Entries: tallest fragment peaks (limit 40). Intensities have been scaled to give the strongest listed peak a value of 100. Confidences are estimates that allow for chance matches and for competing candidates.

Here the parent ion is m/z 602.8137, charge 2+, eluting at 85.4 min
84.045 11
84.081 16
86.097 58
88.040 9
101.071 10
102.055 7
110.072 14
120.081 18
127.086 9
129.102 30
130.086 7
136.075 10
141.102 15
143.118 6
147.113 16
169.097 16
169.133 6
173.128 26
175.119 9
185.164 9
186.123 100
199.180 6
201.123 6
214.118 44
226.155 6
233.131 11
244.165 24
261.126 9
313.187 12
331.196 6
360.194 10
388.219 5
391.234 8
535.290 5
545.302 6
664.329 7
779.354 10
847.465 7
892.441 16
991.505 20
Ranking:
#1 NVVLDEFGSPK: 0.99
Modifications: none | Elemental formula: C54H85N13O18 | Monoisotopic mass: 1203.6136 Da | Bonds covered: 9 of 10 | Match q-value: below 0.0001 | Order taken from the database: N1-V2
Fragment annotation: 84.05 is imm. E-H2O, 84.08 is imm. K-NH3, 86.10 is imm. L/I, 88.04 is imm. D, 102.06 is imm. E, 120.08 is imm. F, 129.10 is y1-H2O, 130.09 is y1-NH3, 147.11 is y1, 186.12 is a2, 214.12 is b2, 226.16 is y2-H2O, 244.17 is y2, 313.19 is b3, 331.20 is y3, 388.22 is y4, 535.29 is y5, 664.33 is y6, 779.35 is y7, 892.44 is y8, 991.51 is y9

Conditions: Source organism: Glycine max. Sample details: material: leaf; setting: growth chamber, vermiculite; time: 28 days after planting. Protein digestion was performed with trypsin. Instrument: Q Exactive HF.